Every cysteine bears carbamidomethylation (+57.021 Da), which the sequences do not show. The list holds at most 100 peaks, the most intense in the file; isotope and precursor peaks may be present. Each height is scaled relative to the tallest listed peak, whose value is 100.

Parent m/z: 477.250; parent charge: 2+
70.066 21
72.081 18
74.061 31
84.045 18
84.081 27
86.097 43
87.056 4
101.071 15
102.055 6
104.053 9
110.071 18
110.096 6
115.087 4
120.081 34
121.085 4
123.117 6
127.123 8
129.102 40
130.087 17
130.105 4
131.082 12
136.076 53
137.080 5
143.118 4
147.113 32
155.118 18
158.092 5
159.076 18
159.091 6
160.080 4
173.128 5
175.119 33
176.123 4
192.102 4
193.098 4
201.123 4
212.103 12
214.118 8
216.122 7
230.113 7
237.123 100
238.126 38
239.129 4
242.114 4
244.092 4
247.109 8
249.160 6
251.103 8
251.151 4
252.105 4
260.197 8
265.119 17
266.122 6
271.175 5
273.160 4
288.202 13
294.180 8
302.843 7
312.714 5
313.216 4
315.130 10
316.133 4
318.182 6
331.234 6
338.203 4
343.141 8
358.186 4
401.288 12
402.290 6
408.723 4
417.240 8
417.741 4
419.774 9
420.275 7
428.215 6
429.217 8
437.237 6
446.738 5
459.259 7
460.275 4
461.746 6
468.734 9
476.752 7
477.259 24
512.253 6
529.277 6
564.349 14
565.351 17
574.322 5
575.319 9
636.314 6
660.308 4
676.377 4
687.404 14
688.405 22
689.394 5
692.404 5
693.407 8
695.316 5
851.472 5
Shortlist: {"[Delta:H(2)C(2)]-KYPNMFK": "40%"}
Measured neutral mass: 952.485 Da
Peak labels: 147.113 (y1), 294.180 (y2), 636.314 (y5), 155.118 (b1), 318.182 (b2), 529.277 (b4), 129.102 (y1-H2O), 130.087 (y1-NH3), 512.253 (b4-NH3), 127.123 (a1), 468.734 (prec-NH3^2), 343.141 (internal PNM), 70.066 (Imm-P), 84.081 (Imm-K-NH3), 87.056 (Imm-N), 104.053 (Imm-M), 120.081 (Imm-F), 136.076 (Imm-Y), 121.085 (Imm-F M+1), 130.105 (y1-H2O M+1), 137.080 (Imm-Y M+1)

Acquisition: Material from Mus musculus was analysed. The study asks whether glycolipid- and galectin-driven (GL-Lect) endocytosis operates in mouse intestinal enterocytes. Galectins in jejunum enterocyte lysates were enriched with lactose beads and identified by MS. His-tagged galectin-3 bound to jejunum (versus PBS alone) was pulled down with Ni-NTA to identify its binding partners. Experimental condition: strain: C57BL/6; material: jejunum enterocytes. The digest was prepared with trypsin. The technique used to fragment the peptides was HCD.